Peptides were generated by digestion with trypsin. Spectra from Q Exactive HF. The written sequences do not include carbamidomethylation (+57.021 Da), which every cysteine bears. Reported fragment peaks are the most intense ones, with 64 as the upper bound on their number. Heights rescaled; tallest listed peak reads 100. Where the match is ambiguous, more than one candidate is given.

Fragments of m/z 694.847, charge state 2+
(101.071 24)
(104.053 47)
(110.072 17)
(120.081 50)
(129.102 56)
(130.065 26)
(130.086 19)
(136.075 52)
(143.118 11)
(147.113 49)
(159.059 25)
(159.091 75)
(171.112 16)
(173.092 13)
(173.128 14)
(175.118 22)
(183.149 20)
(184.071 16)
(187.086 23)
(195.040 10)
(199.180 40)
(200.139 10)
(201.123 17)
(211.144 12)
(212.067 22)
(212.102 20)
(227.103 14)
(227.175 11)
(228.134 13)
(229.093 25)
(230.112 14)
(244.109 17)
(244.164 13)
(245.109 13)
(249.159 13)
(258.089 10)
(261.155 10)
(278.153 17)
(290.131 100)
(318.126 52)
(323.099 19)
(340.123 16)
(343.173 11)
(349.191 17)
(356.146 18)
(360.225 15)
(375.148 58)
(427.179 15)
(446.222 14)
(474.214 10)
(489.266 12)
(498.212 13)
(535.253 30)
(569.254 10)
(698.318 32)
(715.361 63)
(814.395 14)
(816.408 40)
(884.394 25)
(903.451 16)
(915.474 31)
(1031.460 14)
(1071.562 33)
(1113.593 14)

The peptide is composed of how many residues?
The peptide is 13 residues long.

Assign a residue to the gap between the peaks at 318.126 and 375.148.
The observed gap, 57.022, agrees with the residue mass of glycine (G), 57.021.

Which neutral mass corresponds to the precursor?
A neutral mass of 1387.679 Da follows from (m/z − 1.00728) × 2.

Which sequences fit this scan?
MWGVVTPEEAAAK [secure]

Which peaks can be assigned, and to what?
147.113 → y1
360.225 → y4
489.266 → y5
715.361 → y7
816.408 → y8
915.474 → y9
1071.562 → y11
318.126 → b2
375.148 → b3
474.214 → b4
129.102 → y1-H2O
130.086 → y1-NH3
200.139 → y2-H2O
201.123 → y2-NH3
290.131 → a2
446.222 → a4
343.173 → internal WGV
356.146 → internal PEE
427.179 → internal PEEA
569.254 → internal PEEAAA
104.053 → imm M
159.091 → imm W

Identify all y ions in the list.
y1, y4, y5, y7, y8, y9 and y11.

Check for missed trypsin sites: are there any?
Zero missed sites.

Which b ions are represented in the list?
b2, b3 and b4.